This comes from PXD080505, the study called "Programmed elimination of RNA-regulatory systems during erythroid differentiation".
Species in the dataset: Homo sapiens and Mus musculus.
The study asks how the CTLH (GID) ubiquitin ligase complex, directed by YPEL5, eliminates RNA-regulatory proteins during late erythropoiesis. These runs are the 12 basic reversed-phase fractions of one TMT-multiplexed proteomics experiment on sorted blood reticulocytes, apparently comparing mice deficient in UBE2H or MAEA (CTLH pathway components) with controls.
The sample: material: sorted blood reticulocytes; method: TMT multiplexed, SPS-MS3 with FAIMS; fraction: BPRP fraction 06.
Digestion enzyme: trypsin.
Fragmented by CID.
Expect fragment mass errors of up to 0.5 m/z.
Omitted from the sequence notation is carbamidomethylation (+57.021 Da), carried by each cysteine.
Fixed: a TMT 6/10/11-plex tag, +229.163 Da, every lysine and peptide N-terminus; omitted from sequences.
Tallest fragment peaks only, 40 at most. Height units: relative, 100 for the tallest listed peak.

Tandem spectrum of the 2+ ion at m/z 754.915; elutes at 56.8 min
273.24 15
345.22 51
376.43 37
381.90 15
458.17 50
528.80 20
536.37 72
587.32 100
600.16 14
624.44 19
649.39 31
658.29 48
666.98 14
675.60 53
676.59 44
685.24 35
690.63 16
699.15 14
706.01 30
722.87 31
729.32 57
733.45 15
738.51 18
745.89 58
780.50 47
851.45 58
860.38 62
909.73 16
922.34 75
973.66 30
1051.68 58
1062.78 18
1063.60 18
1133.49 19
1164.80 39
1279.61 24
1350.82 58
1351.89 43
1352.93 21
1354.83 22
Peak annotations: 345.22 b1; 376.43 y1; 458.17 b2; 536.37 y2; 587.32 b3; 649.39 y3; 658.29 b4; 729.32 b5; 745.89 prec-H2O²⁺; 780.50 y4; 851.45 y5; 860.38 b6; 922.34 y6; 973.66 b7; 1051.68 y7; 1133.49 b8; 1164.80 y8
Top candidate: DLEAAMLCK - secure
Elemental formula: C59[13C]8H115N13[15N]2O19S2
Monoisotopic mass: 1507.8144 Da
Matched intensity: 61%
Bonds covered: 8 of 8
Source protein: [F-actin]-monooxygenase MICAL3 (Mical3, Q8CJ19)
Residues: 1978-1986